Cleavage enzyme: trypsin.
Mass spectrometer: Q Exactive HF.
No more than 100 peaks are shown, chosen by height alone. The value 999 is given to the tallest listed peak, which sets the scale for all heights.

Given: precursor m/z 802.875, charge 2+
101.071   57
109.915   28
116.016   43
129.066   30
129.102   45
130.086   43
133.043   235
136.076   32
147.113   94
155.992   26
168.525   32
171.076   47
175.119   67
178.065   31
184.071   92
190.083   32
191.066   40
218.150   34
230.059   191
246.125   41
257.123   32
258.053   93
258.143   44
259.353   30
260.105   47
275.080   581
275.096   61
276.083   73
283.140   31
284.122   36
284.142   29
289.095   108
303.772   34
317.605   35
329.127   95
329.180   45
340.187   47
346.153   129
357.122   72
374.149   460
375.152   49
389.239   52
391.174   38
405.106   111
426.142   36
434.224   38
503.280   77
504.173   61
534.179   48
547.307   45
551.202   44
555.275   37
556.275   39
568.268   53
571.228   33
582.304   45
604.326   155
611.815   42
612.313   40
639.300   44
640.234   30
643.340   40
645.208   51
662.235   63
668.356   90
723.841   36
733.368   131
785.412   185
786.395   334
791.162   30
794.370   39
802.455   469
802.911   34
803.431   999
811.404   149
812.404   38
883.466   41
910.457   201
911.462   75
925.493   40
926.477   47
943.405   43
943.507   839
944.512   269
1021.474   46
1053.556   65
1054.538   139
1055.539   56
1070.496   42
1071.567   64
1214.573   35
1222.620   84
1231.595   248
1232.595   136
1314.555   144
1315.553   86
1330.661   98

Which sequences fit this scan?
C[Carbamidomethyl]NVC[Carbamidomethyl]QPIETNLEK
P(correct): 0.99

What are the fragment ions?
immonium Q 101.071
y1-H2O 129.102
y1-NH3 130.086
a1 133.043
y1 147.113
b2-NH3 258.053
y2-H2O 258.143
VC[Carbamidomethyl] internal 260.105
b2 275.080
b2 isotope 276.083
C[Carbamidomethyl]Q internal 289.095
TNL internal 329.180
PIE internal 340.187
a3 346.153
b3-NH3 357.122
b3 374.149
b3 isotope 375.152
y3 389.239
y4 503.280
b4 534.179
PIETN internal 555.275
y5 604.326
b5-NH3 645.208
b5 662.235
PIETNL internal 668.356
y6 733.368
y8-H2O 925.493
y8-NH3 926.477
y8 943.507
y8 isotope 944.512
y9-H2O 1053.556
y9-NH3 1054.538
y9-NH3 isotope 1055.539
y9 1071.567
y10-NH3 1214.573
y10 1231.595
y10 isotope 1232.595
y11 1330.661

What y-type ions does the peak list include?
y1, y3, y4, y5, y6, y8, y9, y10 and y11.